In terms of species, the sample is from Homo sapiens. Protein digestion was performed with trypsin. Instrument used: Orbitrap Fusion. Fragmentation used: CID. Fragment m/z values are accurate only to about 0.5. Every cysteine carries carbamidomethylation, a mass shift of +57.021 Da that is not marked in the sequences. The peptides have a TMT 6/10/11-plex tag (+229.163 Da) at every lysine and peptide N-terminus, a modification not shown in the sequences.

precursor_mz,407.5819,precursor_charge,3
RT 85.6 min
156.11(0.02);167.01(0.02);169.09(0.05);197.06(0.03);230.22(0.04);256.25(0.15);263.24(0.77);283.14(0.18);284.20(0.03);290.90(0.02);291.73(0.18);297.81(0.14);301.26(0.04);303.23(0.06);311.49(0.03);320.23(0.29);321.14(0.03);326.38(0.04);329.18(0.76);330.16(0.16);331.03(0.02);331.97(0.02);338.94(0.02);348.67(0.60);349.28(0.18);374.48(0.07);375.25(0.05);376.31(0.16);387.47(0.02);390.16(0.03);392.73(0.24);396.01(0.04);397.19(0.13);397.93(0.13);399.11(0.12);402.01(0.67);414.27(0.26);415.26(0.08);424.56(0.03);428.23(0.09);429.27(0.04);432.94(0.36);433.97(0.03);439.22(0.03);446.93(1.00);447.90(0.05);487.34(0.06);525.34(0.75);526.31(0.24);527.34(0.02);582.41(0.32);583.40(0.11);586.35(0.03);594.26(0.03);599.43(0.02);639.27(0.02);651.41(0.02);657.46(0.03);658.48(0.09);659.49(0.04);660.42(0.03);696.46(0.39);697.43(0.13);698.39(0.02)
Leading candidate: ALPANPVPGR
Est. probability: 99%
Modifications: only the fixed ones
Formula: C52[13C]4H94N15[15N]O14
Share of listed intensity explained: 64%
Cleavages seen: 7 of 9
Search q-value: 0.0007
Protein match: Disintegrin and metalloproteinase domain-containing protein 19 (ADAM19, Q9H013)
Protein positions: 861-870
Species: Homo sapiens
Ions assigned:
256.25,b3++
263.24,y5++
291.73,b4++
301.26,b1+
320.23,y6++
329.18,y3+
348.67,b5++
397.19,b6++
414.27,b2+
415.26,b2+ isotope
428.23,y4+
446.93,b7++
525.34,y5+
526.31,y5+ isotope
582.41,b4+
583.40,b4+ isotope
696.46,b5+
697.43,b5+ isotope